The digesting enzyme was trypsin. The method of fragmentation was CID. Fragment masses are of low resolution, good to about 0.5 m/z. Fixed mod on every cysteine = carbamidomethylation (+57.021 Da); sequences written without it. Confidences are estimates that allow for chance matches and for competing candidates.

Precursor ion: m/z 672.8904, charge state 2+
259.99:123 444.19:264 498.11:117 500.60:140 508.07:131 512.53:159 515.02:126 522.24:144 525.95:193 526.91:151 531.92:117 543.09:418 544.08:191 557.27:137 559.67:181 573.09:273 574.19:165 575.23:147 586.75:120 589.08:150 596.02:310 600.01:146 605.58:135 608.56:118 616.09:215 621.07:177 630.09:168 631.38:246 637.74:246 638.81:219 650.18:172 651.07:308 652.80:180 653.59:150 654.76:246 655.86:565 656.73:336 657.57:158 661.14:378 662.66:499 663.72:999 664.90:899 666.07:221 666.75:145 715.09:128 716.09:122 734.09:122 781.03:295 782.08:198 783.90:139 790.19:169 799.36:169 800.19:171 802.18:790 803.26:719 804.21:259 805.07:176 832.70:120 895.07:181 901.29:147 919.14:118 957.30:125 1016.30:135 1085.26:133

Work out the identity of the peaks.
ion	m/z
y2	259.99
y5	557.27
y8	802.18
b5	543.09
b6	630.09
b11	1085.26
y4 or b4	444.19
b9 or y9	901.29
parent-H2O²⁺	663.72
b5 M+1	544.08

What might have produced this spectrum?
ISENVSSALALLK
Estimated confidence: very high

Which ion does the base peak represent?
m/z 663.72 is assigned as parent-H2O²⁺, that is, the whole peptide after loss of water.

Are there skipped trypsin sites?
None were missed.